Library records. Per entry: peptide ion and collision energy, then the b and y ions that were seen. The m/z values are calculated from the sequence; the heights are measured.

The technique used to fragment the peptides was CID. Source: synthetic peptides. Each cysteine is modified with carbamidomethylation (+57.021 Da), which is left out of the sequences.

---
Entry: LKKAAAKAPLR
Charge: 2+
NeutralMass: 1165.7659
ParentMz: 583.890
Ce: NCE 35
peakList:
- [175.119, 1, "y1"]
- [242.186, 11, "b2"]
- [292.698, 1, "y5++"]
- [356.247, 4, "b7++"]
- [363.735, 1, "y7++"]
- [370.281, 8, "b3"]
- [385.256, 16, "y3"]
- [399.253, 6, "y8++"]
- [441.318, 10, "b4"]
- [456.293, 32, "y4"]
- [463.301, 100, "y9++"]
- [512.355, 16, "b5"]
- [527.348, 20, "y10++"]
- [583.393, 4, "b6"]
- [584.388, 1, "y5"]
- [655.425, 26, "y6"]
- [711.488, 21, "b7"]
- [726.462, 41, "y7"]
- [782.525, 7, "b8"]
- [797.499, 67, "y8"]
- [879.577, 1, "b9"]
- [925.594, 31, "y9"]
- [992.661, 4, "b10"]

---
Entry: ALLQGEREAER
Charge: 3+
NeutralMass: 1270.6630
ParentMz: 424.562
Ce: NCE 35
peakList:
- [175.119, 1, "y1"]
- [185.128, 8, "b2"]
- [188.103, 1, "y3++"]
- [298.213, 2, "b3"]
- [304.162, 1, "y2"]
- [330.675, 1, "y5++"]
- [375.199, 1, "y3"]
- [384.722, 1, "b7++"]
- [395.196, 1, "y6++"]
- [449.243, 1, "b8++"]
- [483.293, 1, "b5"]
- [484.762, 1, "b9++"]
- [487.736, 20, "y8++"]
- [504.241, 1, "y4"]
- [544.278, 100, "y9++"]
- [549.283, 1, "b10++"]
- [600.820, 2, "y10++"]
- [612.335, 1, "b6"]
- [660.342, 1, "y5"]
- [768.436, 1, "b7"]
- [897.479, 1, "b8"]
- [968.516, 1, "b9"]

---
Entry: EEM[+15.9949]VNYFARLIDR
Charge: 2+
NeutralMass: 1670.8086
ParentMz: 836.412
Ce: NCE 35
peakList:
- [259.092, 1, "b2"]
- [290.146, 5, "y2"]
- [372.230, 1, "y6++"]
- [403.230, 3, "y3"]
- [406.128, 5, "b3"]
- [505.196, 6, "b4"]
- [516.314, 14, "y4"]
- [527.296, 11, "y8++"]
- [578.758, 1, "b9++"]
- [584.317, 9, "y9++"]
- [619.239, 7, "b5"]
- [633.851, 8, "y10++"]
- [635.300, 3, "b10++"]
- [672.415, 7, "y5"]
- [707.369, 44, "y11++"]
- [743.452, 6, "y6"]
- [749.356, 6, "b12++"]
- [771.890, 81, "y12++"]
- [782.303, 12, "b6"]
- [890.521, 3, "y7"]
- [929.371, 2, "b7"]
- [1000.408, 2, "b8"]
- [1053.584, 5, "y8"]
- [1156.509, 7, "b9"]
- [1167.627, 3, "y9"]
- [1266.695, 1, "y10"]
- [1269.593, 4, "b10"]
- [1382.677, 8, "b11"]
- [1413.731, 1, "y11"]
- [1497.704, 100, "b12"]
- [1542.773, 1, "y12"]

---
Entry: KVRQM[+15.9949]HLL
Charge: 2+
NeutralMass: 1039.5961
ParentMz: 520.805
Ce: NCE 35
peakList:
- [228.171, 1, "b2"]
- [245.186, 63, "y2"]
- [265.144, 1, "y4++"]
- [329.173, 22, "y5++"]
- [330.187, 1, "b5++"]
- [382.245, 3, "y3"]
- [384.272, 3, "b3"]
- [398.716, 7, "b6++"]
- [407.224, 3, "y6++"]
- [512.330, 100, "b4"]
- [529.280, 4, "y4"]
- [657.339, 3, "y5"]
- [659.366, 3, "b5"]
- [796.425, 9, "b6"]
- [813.440, 3, "y6"]
- [909.509, 35, "b7"]
- [912.508, 8, "y7"]

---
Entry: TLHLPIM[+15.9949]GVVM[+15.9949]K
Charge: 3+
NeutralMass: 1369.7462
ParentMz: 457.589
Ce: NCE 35
peakList:
- [147.113, 1, "y1"]
- [147.578, 1, "y2++"]
- [197.112, 1, "y3++"]
- [215.139, 1, "b2"]
- [233.145, 1, "b4++"]
- [246.646, 2, "y4++"]
- [275.157, 2, "y5++"]
- [281.671, 5, "b5++"]
- [294.148, 4, "y2"]
- [338.213, 14, "b6++"]
- [348.675, 36, "y6++"]
- [352.198, 4, "b3"]
- [393.217, 26, "y3"]
- [405.217, 2, "y7++"]
- [411.731, 34, "b7++"]
- [440.241, 10, "b8++"]
- [465.282, 5, "b4"]
- [489.776, 14, "b9++"]
- [492.285, 5, "y4"]
- [510.285, 3, "y9++"]
- [539.310, 2, "b10++"]
- [549.307, 100, "y5"]
- [562.335, 9, "b5"]
- [578.815, 12, "y10++"]
- [612.828, 3, "b11++"]
- [635.357, 1, "y11++"]
- [675.419, 27, "b6"]
- [696.342, 31, "y6"]
- [809.426, 1, "y7"]
- [822.454, 3, "b7"]
- [879.476, 3, "b8"]
- [906.479, 1, "y8"]
- [978.544, 1, "b9"]
- [1019.563, 1, "y9"]
- [1077.613, 1, "b10"]